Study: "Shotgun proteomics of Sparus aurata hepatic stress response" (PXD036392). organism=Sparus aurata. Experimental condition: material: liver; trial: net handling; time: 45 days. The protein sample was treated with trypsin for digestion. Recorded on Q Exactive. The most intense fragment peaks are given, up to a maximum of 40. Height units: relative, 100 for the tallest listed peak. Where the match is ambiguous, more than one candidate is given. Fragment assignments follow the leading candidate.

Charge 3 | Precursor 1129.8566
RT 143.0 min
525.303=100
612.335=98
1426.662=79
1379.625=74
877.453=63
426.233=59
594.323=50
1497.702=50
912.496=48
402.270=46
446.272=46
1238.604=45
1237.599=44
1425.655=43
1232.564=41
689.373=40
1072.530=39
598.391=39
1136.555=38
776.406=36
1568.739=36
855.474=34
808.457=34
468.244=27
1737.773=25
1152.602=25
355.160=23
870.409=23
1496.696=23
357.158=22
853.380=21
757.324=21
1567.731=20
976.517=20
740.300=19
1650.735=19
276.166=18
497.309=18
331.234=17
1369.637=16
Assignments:
m/z 331.234: y3
m/z 402.270: y4
m/z 598.391: y6
m/z 855.474: y8
m/z 912.496: y9
m/z 1072.530: y10
m/z 1232.564: y11
m/z 1379.625: y12
m/z 1650.735: y15
m/z 1737.773: y16
m/z 757.324: b7
m/z 870.409: b8
m/z 740.300: b7-NH3
m/z 853.380: b8-NH3
m/z 355.160: internal PQE
m/z 357.158: internal C(cam)PV
m/z 468.244: internal PQEL
Interpretation: GNDGWQVLDPTPQELSDGVFC(cam)C(cam)GPC(cam)PVAAIK
Match confidence: good, 90%
Mods: carbamidomethylation on C21, carbamidomethylation on C22 and carbamidomethylation on C25
Monoisotopic mass: 3386.5370 Da
Mass error: +3.2 ppm
Matched intensity: 35%
Protein match: protein-glutamine gamma-glutamyltransferase (tgm2l, A0A671VEC6)
Position in protein: 413-443
Species: Sparus aurata
Residues the ladder does not order: G1-V7, D9-L15, D17-V19, P24-C25, P26-V27, A29-K31